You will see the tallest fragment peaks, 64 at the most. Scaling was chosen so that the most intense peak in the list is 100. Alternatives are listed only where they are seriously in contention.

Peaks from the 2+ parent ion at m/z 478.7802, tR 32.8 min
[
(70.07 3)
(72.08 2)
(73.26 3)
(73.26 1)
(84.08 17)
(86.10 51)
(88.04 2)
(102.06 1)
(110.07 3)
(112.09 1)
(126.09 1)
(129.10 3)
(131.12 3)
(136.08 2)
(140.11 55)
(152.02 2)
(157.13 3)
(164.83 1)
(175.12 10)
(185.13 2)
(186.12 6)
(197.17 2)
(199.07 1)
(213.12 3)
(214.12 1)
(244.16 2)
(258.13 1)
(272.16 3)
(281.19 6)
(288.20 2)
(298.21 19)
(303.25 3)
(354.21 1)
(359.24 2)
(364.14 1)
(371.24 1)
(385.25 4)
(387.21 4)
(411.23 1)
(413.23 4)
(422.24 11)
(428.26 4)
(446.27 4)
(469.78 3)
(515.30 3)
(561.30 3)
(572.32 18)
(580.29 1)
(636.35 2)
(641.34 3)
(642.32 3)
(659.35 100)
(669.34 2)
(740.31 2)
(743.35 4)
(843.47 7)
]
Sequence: LK(+56.03)SGSGPVR
Confidence: 0.90
Other possibilities: none in contention
PTMs: propionylation on K2
Chemical formula: C41H73N13O13
Monoisotopic mass: 955.5451 Da
Backbone bonds with an ion: 7 of 8
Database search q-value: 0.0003
Protein: Nucleoplasmin-3 (NPM3, O75607)
Protein positions: 124-132
Observed mass: 955.546 Da
Order not fixed by the main ion series: P7-V8
Peak identities:
[
(70.07 3) = imm P
(72.08 2) = imm V
(73.26 3) = n/a
(73.26 1) = n/a
(84.08 17) = n/a
(86.10 51) = imm L/I
(88.04 2) = n/a
(102.06 1) = n/a
(110.07 3) = n/a
(112.09 1) = imm R-NH3
(126.09 1) = n/a
(129.10 3) = n/a
(131.12 3) = n/a
(136.08 2) = n/a
(140.11 55) = n/a
(152.02 2) = n/a
(157.13 3) = n/a
(164.83 1) = n/a
(175.12 10) = y1
(185.13 2) = n/a
(186.12 6) = n/a
(197.17 2) = n/a
(199.07 1) = n/a
(213.12 3) = b4-NH3++
(214.12 1) = n/a
(244.16 2) = K(+56.03)S-CO internal
(258.13 1) = n/a
(272.16 3) = K(+56.03)S internal
(281.19 6) = b2-NH3
(288.20 2) = n/a
(298.21 19) = b2
(303.25 3) = n/a
(354.21 1) = y3-NH3
(359.24 2) = n/a
(364.14 1) = n/a
(371.24 1) = y3
(385.25 4) = b3
(387.21 4) = n/a
(411.23 1) = y4-NH3
(413.23 4) = y8-H2O++
(422.24 11) = y8++
(428.26 4) = y4
(446.27 4) = n/a
(469.78 3) = precursor-H2O++
(515.30 3) = y5
(561.30 3) = n/a
(572.32 18) = y6
(580.29 1) = n/a
(636.35 2) = n/a
(641.34 3) = y7-H2O
(642.32 3) = y7-NH3
(659.35 100) = y7
(669.34 2) = n/a
(740.31 2) = n/a
(743.35 4) = n/a
(843.47 7) = y8
]

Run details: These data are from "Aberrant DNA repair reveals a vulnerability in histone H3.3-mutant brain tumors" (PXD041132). Sample source (organism): Homo sapiens. Conditions of this sample: strain: U2OS; material: cells (histone gel bands from total extract). The protease used was trypsin. The fragmentation method was HCD, and the measurements were made on Q Exactive HF.